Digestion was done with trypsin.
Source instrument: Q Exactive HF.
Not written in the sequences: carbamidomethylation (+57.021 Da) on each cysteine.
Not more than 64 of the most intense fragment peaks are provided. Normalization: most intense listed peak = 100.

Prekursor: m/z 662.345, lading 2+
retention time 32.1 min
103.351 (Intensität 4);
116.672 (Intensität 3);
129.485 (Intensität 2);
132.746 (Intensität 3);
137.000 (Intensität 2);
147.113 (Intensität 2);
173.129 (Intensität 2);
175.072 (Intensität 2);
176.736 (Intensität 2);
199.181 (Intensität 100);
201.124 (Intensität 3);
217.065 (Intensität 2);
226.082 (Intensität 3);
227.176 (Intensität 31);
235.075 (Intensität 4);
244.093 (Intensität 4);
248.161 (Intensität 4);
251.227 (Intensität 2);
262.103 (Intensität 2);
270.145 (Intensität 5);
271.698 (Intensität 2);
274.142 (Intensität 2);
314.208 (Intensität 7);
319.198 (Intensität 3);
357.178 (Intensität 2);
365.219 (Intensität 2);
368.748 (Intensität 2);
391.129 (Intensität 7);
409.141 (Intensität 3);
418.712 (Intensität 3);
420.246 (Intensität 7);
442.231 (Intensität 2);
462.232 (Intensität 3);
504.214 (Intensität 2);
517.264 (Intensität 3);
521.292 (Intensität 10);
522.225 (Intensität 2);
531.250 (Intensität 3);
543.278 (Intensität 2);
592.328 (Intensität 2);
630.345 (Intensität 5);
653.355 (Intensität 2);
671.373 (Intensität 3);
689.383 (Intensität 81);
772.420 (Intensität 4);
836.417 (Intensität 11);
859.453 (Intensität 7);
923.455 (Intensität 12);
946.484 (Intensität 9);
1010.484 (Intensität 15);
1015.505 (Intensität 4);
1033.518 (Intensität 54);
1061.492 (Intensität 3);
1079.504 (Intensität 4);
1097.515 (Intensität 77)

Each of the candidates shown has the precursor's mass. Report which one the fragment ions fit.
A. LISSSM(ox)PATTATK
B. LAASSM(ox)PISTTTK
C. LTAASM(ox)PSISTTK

LISSSM(ox)PATTATK, candidate A. The matched b and y ions number 15 for A, 2 for B and 2 for C.

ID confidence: 99%
Peak annotations:
mz,ion
199.18,a_2+
689.38,y_7+
1097.52,y_11+
1033.52,y_11-CH4SO+
227.18,b_2+
1010.48,y_10+
923.46,y_9+
836.42,y_8+
521.29,y_5+
946.48,y_10-CH4SO+
420.25,y_4+
314.21,b_3+
859.45,y_9-CH4SO+
630.35,p-CH4SO++
270.15,internal PAT
1079.50,y_11-H2O+
248.16,y_2+
244.09,internal SSS-H2O
235.08,internal SM(ox)
772.42,y_8-CH4SO+
201.12,internal IS
418.71,y_8++
671.37,y_7-H2O+
319.20,y_3+
409.14,internal SSSM(ox)
462.23,y_9++
592.33,y_6+
442.23,internal PATTA
543.28,internal PATTAT
147.11,y_1+
217.07,internal SM(ox)-H2O
175.07,internal SS
262.10,internal SSS
173.13,internal IS-CO
274.14,internal ATT